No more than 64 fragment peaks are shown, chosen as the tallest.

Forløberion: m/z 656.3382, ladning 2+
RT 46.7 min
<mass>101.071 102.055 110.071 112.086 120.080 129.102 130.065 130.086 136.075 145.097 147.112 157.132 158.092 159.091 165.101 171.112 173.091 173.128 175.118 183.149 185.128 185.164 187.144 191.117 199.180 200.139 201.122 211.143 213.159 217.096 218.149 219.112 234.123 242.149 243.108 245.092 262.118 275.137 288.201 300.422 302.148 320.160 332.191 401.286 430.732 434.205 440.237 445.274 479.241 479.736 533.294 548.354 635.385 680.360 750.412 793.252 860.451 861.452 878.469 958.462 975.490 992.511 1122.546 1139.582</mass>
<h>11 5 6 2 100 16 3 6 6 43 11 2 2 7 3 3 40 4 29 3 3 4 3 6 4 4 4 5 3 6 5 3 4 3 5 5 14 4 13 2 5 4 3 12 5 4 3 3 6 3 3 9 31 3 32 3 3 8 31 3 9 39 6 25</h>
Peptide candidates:
* TAFNQDSFLLR: near certain
Mods: none
Elemental formula: C59H90N16O18
Theoretical neutral mass: 1310.6619 Da
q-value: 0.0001
Order taken from the database: T1-A2
Annotated peaks:
120.08  immonium F
145.10  a2
173.09  b2
992.51  y8
750.41  y6
878.47  y7
635.39  y5
175.12  y1
1139.58  y9
262.12  int. FN
288.20  y2
401.29  y3
101.07  immonium Q
548.35  y4
975.49  y8-NH3
861.45  y7-NH3
1122.55  y9-NH3
191.12  int. AF-CO
430.73  y7-H2O++
302.15  b3-H2O
243.11  int. NQ
320.16  b3
234.12  int. FN-CO
434.21  b4
219.11  int. AF
112.09  immonium R-NH3
158.09  y1-NH3

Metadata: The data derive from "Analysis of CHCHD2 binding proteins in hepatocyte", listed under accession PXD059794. Taxonomy: Mus musculus. Sample conditions: material: primary hepatocytes; genotype: overexpression of human CHCHD2 (adenovirus); extract: co-immunoprecipitation eluate. Digestion enzyme: trypsin. Acquired on Q Exactive HF.